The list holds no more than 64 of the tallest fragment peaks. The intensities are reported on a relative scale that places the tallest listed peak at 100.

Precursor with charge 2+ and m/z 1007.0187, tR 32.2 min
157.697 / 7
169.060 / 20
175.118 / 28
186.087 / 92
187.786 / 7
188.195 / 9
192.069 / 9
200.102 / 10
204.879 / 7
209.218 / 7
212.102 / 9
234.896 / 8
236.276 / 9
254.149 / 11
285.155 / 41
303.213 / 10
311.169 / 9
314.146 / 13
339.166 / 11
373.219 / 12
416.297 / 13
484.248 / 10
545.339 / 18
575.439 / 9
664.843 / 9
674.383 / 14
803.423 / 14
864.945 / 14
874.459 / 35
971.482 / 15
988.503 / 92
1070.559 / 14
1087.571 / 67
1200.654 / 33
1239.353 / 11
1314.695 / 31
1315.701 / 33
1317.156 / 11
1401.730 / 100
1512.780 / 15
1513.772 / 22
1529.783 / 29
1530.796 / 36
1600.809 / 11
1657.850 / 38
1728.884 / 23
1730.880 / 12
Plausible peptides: {"GQVAGAQSNLVNAEEELKR": 0.99}
PTMs: none
Chemical formula: C83H141N27O31
Calculated mass: 2012.0287 Da
Error: -2.9 ppm
Matched intensity: 78%
Species: Flavobacterium johnsoniae
Neutral mass: 2012.023 Da
Interpreted peaks:
1401.73  y12
186.09  b2
988.50  y8
1087.57  y9
285.16  b3
1657.85  y15
1530.80  y13 13C
874.46  y7
1315.70  y11 13C
1200.65  y10
1314.70  y11
1529.78  y13
175.12  y1
1728.88  y16
169.06  b2-NH3
545.34  y4
971.48  y8-NH3
674.38  y5
803.42  y6
864.95  y16++
416.30  y3
339.17  b4-NH3
484.25  b6
303.21  y2
200.10  AQ internal

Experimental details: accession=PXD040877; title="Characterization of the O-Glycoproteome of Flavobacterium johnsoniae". Source organism: Flavobacterium johnsoniae UW101. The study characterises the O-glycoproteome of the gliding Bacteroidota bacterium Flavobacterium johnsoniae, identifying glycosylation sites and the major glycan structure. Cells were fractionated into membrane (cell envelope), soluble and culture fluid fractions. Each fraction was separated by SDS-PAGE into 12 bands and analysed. Sample details: strain: UW101; extract: SDS-PAGE gel bands, trypsin digest. Cleaved with trypsin. These spectra were measured on Orbitrap Fusion Lumos.